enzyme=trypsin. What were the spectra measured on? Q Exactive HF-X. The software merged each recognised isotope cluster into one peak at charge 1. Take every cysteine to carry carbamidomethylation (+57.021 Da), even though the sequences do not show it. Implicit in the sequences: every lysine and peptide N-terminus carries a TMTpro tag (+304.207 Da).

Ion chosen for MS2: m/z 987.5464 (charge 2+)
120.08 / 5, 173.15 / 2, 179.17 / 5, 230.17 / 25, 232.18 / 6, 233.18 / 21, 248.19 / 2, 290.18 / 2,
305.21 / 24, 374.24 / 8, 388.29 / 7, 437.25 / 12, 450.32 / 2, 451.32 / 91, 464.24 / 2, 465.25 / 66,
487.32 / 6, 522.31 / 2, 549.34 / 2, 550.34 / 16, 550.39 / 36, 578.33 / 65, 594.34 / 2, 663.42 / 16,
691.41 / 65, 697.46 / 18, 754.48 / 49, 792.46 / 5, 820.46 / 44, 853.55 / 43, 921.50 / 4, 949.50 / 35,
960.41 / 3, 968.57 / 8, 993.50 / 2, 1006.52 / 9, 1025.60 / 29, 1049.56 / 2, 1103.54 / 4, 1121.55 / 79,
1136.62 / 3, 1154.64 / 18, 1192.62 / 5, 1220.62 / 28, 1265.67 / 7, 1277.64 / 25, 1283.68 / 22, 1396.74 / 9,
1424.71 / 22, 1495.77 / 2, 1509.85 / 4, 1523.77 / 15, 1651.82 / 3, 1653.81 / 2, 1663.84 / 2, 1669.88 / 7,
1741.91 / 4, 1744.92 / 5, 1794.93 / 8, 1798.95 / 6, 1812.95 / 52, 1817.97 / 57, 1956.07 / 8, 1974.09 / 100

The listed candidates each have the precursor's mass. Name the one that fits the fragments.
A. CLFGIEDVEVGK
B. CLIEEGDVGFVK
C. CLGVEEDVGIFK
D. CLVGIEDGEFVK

Option B, CLIEEGDVGFVK.

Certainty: 0.99
Peak annotations: 120.08 imm(F) | 305.21 tag ion | 437.25 a1 | 451.32 y1 | 465.25 b1 | 550.34 a2 | 550.39 y2 | 578.33 b2 | 663.42 a3 | 691.41 b3 | 697.46 y3 | 754.48 y4 | 792.46 a4 | 820.46 b4 | 853.55 y5 | 921.50 a5 | 949.50 b5 | 968.57 y6 | 1006.52 b6 | 1025.60 y7 | 1103.54 b7-H2O | 1121.55 b7 | 1136.62 y8-H2O | 1154.64 y8 | 1192.62 a8 | 1220.62 b8 | 1265.67 y9-H2O | 1277.64 b9 | 1283.68 y9 | 1424.71 b10 | 1495.77 a11 | 1509.85 y11 | 1523.77 b11 | 1974.09 prec